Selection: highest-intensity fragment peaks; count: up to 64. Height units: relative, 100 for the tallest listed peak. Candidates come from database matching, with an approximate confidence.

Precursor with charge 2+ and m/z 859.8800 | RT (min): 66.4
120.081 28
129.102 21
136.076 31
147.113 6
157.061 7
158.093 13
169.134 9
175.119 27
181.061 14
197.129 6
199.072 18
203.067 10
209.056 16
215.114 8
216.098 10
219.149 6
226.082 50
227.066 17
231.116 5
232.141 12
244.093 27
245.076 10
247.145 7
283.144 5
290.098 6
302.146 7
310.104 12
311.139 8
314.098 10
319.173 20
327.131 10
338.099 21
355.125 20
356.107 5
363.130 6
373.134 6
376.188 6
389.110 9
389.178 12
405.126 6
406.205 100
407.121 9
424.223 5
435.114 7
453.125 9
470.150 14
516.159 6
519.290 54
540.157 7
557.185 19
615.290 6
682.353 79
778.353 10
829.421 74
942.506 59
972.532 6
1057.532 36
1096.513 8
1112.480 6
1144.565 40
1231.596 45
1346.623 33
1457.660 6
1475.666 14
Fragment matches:
175.119 → y1 +R
232.141 → y2 +G
319.173 → y3 +S
406.205 → y4 +S
519.290 → y5 +I
682.353 → y6 +Y
829.421 → y7 +F
942.506 → y8 +L
1057.532 → y9 +D
1144.565 → y10 +S
1231.596 → y11 +S
1346.623 → y12 +D
1475.666 → y13 +E
244.093 → b2 +EN
373.134 → b3 +E
158.093 → y1-NH3
215.114 → y2-NH3
302.146 → y3-NH3
389.178 → y4-NH3
1457.660 → y13-H2O
226.082 → b2-H2O
227.066 → b2-NH3
355.125 → b3-H2O
356.107 → b3-NH3
470.150 → b4-H2O
557.185 → b5-H2O
216.098 → a2
203.067 → int DS
245.076 → int ED
283.144 → int FY-CO
290.098 → int DSS
311.139 → int FY
376.188 → int DLF
405.126 → int DSSD
424.223 → int LFY
120.081 → imm. F
136.076 → imm. Y
Candidate peptides:
- ENEDSSDLFYISSGR, probability 99%
Modified residues: none; Molecular formula: C72H107N19O30; Error: +1.4 ppm; Protein's organism: Treponema denticola; Neutral mass: 1717.745 Da; Order not shown by the fragments: E1-N2

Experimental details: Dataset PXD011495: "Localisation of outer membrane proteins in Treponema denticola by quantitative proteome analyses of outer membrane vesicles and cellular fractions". The sample was obtained from Treponema denticola ATCC 35405. Sample conditions: strain: ATCC 35405. Enzymatic digestion was performed using trypsin. For these measurements the instrument was Q Exactive and fragmentation was done by HCD.